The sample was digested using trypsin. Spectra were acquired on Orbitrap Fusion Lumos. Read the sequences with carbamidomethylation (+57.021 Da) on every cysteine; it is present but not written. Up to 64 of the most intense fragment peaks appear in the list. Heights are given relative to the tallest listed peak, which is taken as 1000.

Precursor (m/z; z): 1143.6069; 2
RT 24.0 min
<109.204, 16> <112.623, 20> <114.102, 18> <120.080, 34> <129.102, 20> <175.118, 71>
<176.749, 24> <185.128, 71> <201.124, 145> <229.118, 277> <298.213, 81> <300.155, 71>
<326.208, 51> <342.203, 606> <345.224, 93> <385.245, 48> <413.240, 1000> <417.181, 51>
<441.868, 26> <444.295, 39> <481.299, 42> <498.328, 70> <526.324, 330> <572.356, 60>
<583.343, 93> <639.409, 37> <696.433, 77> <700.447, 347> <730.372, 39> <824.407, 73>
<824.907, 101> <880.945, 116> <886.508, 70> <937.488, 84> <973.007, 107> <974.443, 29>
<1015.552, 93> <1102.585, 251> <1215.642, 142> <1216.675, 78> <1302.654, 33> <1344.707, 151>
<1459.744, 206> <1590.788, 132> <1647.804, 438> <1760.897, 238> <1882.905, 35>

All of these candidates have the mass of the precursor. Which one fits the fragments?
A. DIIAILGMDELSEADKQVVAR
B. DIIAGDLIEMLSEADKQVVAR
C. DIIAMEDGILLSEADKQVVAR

Result: A, DIIAILGMDELSEADKQVVAR. Matched b and y ions per candidate: 24 for A, 13 for B and 13 for C.

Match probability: 0.99
Explained peaks: y1 = 175.118, int IA = 185.128, a2 = 201.124, b2 = 229.118, int IIA = 298.213, b3 = 342.203, y3 = 345.224, a4 = 385.245, b4 = 413.240, int LGMD = 417.181, y4 = 444.295, a5 = 498.328, b5 = 526.324, y5 = 572.356, b6 = 639.409, b7 = 696.433, y6 = 700.447, y13++ = 730.372, y15++ = 824.407, y15++ 13C = 824.907, y16++ = 880.945, y8 = 886.508, y17++ = 937.488, y18++ = 973.007, y9 = 1015.552, y10 = 1102.585, y12 = 1344.707, y13 = 1459.744, y14 = 1590.788, y15 = 1647.804, y16 = 1760.897